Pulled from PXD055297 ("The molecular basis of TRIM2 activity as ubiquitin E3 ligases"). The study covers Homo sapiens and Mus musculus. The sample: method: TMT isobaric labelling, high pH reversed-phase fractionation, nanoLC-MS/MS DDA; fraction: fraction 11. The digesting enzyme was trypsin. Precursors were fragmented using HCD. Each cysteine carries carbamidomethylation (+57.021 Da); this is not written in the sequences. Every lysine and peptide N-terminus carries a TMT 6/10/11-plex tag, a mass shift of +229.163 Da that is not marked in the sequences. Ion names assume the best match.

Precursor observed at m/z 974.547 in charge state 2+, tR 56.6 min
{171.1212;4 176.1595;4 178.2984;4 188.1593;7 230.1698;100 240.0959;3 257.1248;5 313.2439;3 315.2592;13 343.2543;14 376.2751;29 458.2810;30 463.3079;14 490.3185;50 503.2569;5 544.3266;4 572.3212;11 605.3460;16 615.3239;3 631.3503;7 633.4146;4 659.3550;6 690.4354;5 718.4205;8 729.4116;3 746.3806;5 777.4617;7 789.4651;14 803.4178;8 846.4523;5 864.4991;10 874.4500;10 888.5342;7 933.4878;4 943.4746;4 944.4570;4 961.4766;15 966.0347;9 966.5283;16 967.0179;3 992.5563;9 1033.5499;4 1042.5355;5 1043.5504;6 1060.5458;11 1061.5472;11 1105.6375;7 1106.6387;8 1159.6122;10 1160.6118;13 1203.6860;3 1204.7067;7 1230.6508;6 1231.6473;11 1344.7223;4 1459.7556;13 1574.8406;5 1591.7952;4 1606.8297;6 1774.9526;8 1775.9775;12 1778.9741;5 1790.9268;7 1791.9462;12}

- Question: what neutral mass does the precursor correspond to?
  1947.079 Da; that is (m/z − 1.00728) times 2.

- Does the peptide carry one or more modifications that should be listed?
  No modifications to list.

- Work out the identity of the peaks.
  230.1698 whole tag | 315.2592 a1 | 343.2543 b1 | 376.2751 y1 | 458.2810 b2 | 490.3185 y2 | 544.3266 a3 | 572.3212 b3 | 605.3460 y3 | 659.3550 b4 | 746.3806 b5 | 789.4651 y5 | 846.4523 a7 | 874.4500 b7 | 888.5342 y6 | 933.4878 a8 | 943.4746 b8-H2O | 944.4570 b8-NH3 | 961.4766 b8 | 966.0347 parent-NH3(2+) | 966.5283 parent-NH3(2+) iso1 | 1042.5355 b9-H2O | 1060.5458 b9 | 1061.5472 b9 iso1 | 1159.6122 b10 | 1160.6118 b10 iso1 | 1230.6508 b11

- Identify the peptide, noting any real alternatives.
  LDNSSGASVVAIDNK
P(correct): 90%

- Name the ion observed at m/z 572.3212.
  The signal at m/z 572.3212 corresponds to b3, namely the first 3 residues (LDN), charge 1+.

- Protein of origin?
  Isoform 2 of TSC22 domain family protein 1 (Tsc22d1, P62500-2, Mus musculus), residues 39 to 53; it is shared, with other genes numbering 1.

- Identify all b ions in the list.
  b1, b2, b3, b4, b5, b7, b8, b9, b10 and b11.